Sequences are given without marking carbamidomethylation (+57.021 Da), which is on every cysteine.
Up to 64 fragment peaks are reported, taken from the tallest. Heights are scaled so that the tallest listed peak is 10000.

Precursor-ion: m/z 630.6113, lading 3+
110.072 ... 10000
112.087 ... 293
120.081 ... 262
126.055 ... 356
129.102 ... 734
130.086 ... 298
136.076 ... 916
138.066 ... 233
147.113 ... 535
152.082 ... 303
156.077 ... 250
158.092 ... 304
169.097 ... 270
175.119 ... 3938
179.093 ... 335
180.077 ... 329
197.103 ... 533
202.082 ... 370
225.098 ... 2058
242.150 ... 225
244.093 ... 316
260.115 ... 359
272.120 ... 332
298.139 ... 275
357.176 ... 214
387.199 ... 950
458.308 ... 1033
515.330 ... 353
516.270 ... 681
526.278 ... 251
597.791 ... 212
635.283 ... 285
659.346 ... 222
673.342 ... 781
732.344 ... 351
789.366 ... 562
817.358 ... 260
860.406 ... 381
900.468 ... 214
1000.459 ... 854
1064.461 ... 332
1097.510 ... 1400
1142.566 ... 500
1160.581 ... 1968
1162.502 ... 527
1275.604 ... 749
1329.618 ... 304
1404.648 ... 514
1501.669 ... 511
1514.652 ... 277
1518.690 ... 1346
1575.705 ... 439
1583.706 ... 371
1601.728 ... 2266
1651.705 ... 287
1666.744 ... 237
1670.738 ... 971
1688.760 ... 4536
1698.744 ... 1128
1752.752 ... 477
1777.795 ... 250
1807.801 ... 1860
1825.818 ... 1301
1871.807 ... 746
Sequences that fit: {"HSM[+15.9949]NEDENNIFRPDR": "99%"}
Mods: oxidation on M3 | Calculated monoisotopic mass: 1888.8122 Da | Share of listed intensity explained: 62% | Bond coverage: 9 of 14 | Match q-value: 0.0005
Interpreted peaks:
- 110.07: Imm-H
- 112.09: Imm-R-NH3
- 120.08: Imm-F
- 158.09: y1-NH3
- 175.12: y1
- 197.10: a2
- 225.10: b2
- 244.09: internal-NE
- 387.20: y3
- 516.27: y8^2+
- 526.28: y4-NH3
- 673.34: y5-NH3
- 900.47: y7-NH3
- 1142.57: y9-H2O
- 1160.58: y9
- 1275.60: y10
- 1404.65: y11
- 1501.67: y12-NH3
- 1518.69: y12
- 1601.73: y13-CH4SO
- 1651.71: b14-CH4SO
- 1688.76: y14-CH4SO
- 1752.75: y14

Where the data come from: Organisms in this study: Spodoptera frugiperda and Trichoplusia ni. Experimental condition: strain: Sf21; material: cells; extract: tryptic peptides, high pH reversed-phase prefractionated; method: MaxQuant Andromeda peak list, HCD FTMS. Proteins were cut into peptides with trypsin. Peaks come from MaxQuant's processed lists, in which most multiply charged fragments are given as 1+.